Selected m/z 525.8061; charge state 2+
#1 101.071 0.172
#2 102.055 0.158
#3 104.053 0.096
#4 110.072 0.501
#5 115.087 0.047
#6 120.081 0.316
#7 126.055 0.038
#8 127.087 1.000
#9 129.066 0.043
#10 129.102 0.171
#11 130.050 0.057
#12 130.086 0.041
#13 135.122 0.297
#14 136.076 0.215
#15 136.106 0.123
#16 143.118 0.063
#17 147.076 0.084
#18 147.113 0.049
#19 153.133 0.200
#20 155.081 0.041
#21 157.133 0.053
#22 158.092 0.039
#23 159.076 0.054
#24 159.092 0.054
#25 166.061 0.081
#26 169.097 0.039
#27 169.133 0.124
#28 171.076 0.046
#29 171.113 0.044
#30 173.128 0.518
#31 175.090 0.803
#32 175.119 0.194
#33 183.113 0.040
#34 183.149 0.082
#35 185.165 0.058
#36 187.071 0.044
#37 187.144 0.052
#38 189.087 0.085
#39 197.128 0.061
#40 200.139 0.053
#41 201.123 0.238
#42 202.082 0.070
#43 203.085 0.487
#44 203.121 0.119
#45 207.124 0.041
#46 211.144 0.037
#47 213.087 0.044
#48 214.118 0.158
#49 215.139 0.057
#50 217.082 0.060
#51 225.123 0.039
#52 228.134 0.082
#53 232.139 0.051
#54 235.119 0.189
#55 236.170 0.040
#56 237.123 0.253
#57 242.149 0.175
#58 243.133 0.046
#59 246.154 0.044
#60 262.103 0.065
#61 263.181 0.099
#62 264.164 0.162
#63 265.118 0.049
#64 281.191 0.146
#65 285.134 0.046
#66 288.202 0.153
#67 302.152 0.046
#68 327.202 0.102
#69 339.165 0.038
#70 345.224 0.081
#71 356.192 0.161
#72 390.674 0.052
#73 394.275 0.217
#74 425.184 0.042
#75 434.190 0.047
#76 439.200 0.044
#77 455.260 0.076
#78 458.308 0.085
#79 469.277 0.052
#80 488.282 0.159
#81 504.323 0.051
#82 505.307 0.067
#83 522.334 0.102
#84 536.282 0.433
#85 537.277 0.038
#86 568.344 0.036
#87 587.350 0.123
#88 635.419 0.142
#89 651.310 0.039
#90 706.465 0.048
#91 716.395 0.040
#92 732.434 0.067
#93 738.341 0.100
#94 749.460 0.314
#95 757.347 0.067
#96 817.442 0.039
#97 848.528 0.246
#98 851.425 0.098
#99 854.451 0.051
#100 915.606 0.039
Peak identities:
* 101.071 = imm(Q)
* 104.053 = imm(M)
* 135.122 = y1-H2O
* 136.106 = y1-NH3
* 153.133 = y1
* 175.090 = a2
* 203.085 = b2
* 263.181 = y2-H2O
* 264.164 = y2-NH3
* 281.191 = y2
* 302.152 = b3
* 327.202 = int VNL
* 356.192 = int NLQ
* 394.275 = y3
* 455.260 = int VNLQ
* 469.277 = int NLQI
* 504.323 = y4-H2O
* 505.307 = y4-NH3
* 522.334 = y4
* 635.419 = y5
* 732.434 = y6-NH3
* 749.460 = y6
* 848.528 = y7
Plausible peptides: {"AMVNLQIQK[+6.0201]": "99%"}
Modified residues: a heavy SILAC label on K9; Chemical formula: C39[13C]6H81N13O13S; Calculated mass: 1049.5999 Da; Precursor mass error: -2.1 ppm; Intensity explained: 34%; Bond coverage: 7 of 8; Protein match: CDGSH iron-sulfur domain-containing protein 1 (Cisd1, Q91WS0)

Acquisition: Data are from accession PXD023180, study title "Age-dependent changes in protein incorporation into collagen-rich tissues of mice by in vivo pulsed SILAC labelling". The sample comes from Mus musculus. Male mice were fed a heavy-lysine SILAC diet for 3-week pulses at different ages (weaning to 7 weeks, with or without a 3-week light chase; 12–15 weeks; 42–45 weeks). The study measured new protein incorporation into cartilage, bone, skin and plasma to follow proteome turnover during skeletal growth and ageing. Sample details: treatment: pulsed SILAC heavy lysine diet. Cleaved with trypsin. Fragmented using HCD.